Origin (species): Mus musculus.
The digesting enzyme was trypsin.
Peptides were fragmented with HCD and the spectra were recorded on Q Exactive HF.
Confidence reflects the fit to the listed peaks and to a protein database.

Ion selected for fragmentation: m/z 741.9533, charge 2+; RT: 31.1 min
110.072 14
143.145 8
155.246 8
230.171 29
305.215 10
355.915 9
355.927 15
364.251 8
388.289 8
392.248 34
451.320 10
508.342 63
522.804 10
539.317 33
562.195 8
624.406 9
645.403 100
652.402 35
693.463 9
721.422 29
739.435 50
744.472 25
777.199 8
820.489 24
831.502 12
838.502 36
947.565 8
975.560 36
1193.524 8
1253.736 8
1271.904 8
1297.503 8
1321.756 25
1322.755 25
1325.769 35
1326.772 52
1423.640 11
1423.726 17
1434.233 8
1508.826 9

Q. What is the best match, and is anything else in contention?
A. (+304.21)-SFLSVHGK(+304.21)
Est. probability: 0.99

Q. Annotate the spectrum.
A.
y1 +K(+304.21)	451.320
y2 +G	508.342
y3 +H	645.403
y4 +V	744.472
y5 +S	831.502
b1 +(+304.21)-S	392.248
b2 +F	539.317
b3 +L	652.402
b4 +S	739.435
b5 +V	838.502
b6 +H	975.560
b4-H2O	721.422
b5-H2O	820.489
a1	364.251
a3	624.406
a6	947.565
immonium H	110.072
intact tag	305.215

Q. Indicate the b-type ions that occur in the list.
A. b1, b2, b3, b4, b5 and b6.